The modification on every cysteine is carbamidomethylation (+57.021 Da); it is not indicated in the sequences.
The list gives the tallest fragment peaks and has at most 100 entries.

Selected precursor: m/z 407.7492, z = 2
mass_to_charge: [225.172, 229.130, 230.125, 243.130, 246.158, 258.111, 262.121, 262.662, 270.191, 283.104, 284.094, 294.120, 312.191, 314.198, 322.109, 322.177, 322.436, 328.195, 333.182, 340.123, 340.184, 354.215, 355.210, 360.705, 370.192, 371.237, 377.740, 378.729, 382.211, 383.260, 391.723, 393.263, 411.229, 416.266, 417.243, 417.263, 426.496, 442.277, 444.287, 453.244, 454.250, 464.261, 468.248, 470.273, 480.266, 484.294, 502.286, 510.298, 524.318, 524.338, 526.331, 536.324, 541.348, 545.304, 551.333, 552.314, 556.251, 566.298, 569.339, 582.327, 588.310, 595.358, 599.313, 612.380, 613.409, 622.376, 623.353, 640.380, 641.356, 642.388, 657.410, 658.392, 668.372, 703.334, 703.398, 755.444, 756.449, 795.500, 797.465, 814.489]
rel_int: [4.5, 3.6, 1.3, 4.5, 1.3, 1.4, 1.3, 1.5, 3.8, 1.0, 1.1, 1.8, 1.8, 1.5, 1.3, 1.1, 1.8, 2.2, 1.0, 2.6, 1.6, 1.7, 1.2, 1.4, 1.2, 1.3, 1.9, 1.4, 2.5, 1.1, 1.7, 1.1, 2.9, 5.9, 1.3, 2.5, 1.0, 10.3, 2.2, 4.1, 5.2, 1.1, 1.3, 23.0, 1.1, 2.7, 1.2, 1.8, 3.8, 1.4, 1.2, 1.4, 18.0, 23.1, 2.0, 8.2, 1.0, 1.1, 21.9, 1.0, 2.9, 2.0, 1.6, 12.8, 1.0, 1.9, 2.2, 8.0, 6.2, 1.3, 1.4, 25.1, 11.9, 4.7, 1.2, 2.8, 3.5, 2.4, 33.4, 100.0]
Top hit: RLEAVAR
Estimated confidence: 99%
Modifications: none
Chemical formula: C34H63N13O10
Calculated mass: 813.4821 Da
Matched intensity: 63%
Backbone bonds with an ion: 6 of 6
Source protein: Arginine--tRNA ligase (argS, Q57DN0)
Location: 366-372
Organism: Brucella abortus
Observed mass: 813.484 Da
Ions assigned:
  246.158 y(2)+
  416.266 y(4)+
  545.304 y(5)+
  658.392 y(6)+
  270.191 b(2)+
  470.273 b(4)+
  569.339 b(5)+
  640.380 b(6)+
  229.130 y(2)-NH3+
  328.195 y(3)-NH3+
  641.356 y(6)-NH3+
  382.211 b(3)-NH3+
  453.244 b(4)-NH3+
  551.333 b(5)-H2O+
  552.314 b(5)-NH3+
  622.376 b(6)-H2O+
  623.353 b(6)-NH3+
  371.237 a(3)+
  442.277 a(4)+
  541.348 a(5)+
  814.489 parent+

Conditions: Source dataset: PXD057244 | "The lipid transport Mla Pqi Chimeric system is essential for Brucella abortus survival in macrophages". This one is from Brucella abortus. The study characterises Mpc, a lipid transport complex with homology to the Mla and Pqi systems, in Brucella abortus, looking at its roles in envelope stress tolerance, macrophage survival and outer membrane vesicle lipid composition. This proteomics dataset is a Strep-tag pull-down of MpcA from a strain carrying chromosomal MpcA-StrepTag, used to identify its interaction partners. Recorded for this sample: material: cell lysate; extract: Strep-tag affinity pull-down of MpcA (MagStrep XT beads). The peptides result from digestion with trypsin. The spectra were recorded on timsTOF Pro.